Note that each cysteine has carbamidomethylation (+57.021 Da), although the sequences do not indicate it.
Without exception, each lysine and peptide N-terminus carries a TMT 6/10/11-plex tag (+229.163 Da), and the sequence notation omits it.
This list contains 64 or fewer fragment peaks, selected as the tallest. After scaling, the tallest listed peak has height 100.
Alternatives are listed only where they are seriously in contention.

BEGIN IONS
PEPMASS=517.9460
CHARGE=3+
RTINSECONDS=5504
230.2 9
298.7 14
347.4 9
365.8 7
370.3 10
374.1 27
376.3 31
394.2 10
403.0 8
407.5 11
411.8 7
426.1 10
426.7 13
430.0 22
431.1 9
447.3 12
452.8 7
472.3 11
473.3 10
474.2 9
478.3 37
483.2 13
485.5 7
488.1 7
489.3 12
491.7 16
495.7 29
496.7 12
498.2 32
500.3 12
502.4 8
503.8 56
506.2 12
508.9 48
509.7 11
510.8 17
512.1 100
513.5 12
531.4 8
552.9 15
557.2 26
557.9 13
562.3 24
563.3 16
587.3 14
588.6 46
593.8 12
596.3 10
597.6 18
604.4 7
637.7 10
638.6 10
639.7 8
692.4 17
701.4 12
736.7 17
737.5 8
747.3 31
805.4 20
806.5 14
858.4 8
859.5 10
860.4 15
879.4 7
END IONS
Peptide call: CVELGAYGQAVR [tentative, 45%]
Annotated peaks: y6²⁺ at 347.4 | b2 at 489.3 | b9²⁺ at 604.4 | b6 at 859.5

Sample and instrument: This sample is of Homo sapiens origin. Proteolytic enzyme: trypsin. Fragment spectra were generated by CID and measured on Orbitrap Fusion. Fragment m/z values are accurate only to about 0.5.